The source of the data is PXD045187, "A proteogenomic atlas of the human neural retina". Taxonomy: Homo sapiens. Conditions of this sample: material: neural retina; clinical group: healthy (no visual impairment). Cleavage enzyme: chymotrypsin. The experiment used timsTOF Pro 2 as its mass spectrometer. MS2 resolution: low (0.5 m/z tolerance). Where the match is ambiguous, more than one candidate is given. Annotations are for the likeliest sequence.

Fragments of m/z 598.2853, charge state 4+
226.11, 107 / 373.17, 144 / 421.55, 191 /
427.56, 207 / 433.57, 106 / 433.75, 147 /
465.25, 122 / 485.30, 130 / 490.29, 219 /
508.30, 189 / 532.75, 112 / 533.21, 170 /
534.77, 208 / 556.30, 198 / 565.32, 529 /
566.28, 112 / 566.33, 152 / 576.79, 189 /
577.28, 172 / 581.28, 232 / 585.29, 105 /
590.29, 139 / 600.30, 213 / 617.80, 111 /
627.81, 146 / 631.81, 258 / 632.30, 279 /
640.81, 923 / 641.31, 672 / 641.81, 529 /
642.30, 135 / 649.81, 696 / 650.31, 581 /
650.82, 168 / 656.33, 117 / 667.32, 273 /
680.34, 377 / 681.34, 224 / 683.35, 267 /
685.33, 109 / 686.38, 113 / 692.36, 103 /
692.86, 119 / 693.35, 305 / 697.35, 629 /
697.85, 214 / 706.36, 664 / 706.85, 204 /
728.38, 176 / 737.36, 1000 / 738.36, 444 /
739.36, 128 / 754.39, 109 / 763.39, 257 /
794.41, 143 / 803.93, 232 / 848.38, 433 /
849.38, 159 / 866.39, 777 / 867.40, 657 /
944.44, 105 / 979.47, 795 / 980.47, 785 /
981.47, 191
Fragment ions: 508.30 y4 | 565.32 y5 | 680.34 y6 | 737.36 y7 | 866.39 y8 | 979.47 y9 | 373.17 b3 | 728.38 b6 | 649.81 b11++ | 706.36 b12++ | 226.11 b2-H2O | 590.29 b10-H2O++ | 640.81 b11-H2O++ | 490.29 y4-H2O or y9++ | 848.38 b7-NH3 or y8-H2O | 566.28 y5 M+1 | 738.36 y7 M+1
Matches:
#1 ENENKIHCTQTLLEGDGPKTY: 99%
Chemical formula: C101H160N28O37S
Monoisotopic mass: 2389.1220 Da
Precursor mass error: -4.1 ppm
Bond coverage: 9 of 20
Protein match: Cellular retinoic acid-binding protein 1 (CRABP1, P29762)
Location: 89-109
Measured neutral mass: 2389.112 Da